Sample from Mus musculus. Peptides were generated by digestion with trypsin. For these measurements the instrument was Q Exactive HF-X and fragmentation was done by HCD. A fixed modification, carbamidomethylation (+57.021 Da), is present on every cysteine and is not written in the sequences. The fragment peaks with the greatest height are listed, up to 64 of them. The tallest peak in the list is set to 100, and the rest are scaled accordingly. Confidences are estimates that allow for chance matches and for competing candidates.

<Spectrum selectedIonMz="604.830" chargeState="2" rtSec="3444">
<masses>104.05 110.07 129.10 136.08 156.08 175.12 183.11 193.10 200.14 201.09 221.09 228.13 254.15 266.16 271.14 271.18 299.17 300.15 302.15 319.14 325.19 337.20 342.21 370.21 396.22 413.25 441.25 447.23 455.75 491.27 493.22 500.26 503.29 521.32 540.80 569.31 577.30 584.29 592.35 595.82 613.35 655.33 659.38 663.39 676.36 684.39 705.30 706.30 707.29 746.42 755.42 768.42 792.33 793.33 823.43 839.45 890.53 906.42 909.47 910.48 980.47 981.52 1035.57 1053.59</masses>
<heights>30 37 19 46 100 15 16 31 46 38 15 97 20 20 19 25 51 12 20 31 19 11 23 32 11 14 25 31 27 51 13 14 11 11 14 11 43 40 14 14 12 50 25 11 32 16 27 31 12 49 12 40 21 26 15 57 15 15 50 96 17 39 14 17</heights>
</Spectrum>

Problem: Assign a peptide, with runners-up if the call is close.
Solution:
* AGVAAALAHKYH (99%)

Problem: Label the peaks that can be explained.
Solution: 110.07 -> immonium H | 136.08 -> immonium Y | 156.08 -> y1 | 200.14 -> a3 | 228.13 -> b3 | 266.16 -> internal-HK | 271.18 -> a4 | 299.17 -> b4 | 319.14 -> y2 | 337.20 -> internal-AHK | 342.21 -> a5 | 370.21 -> b5 | 413.25 -> a6 | 441.25 -> b6 | 447.23 -> y3 | 455.75 -> y8++ | 491.27 -> y9++ | 500.26 -> internal-AHKY | 540.80 -> y10++ | 569.31 -> y11++ | 584.29 -> y4 | 595.82 -> precursor-H2O++ | 655.33 -> y5 | 768.42 -> y6 | 839.45 -> y7 | 890.53 -> b10 | 910.48 -> y8 | 981.52 -> y9 | 1035.57 -> b11-H2O | 1053.59 -> b11

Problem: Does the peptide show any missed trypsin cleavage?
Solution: Yes, 1: after K10.

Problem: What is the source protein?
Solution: Beta-globin (Hbb-bs, A8DUK4), residues 136 to 147; number of other genes with the same peptide: 1.

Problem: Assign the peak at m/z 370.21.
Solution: The peak at m/z 370.21 is assigned to b5, which represents the first 5 residues (AGVAA), charge 1+.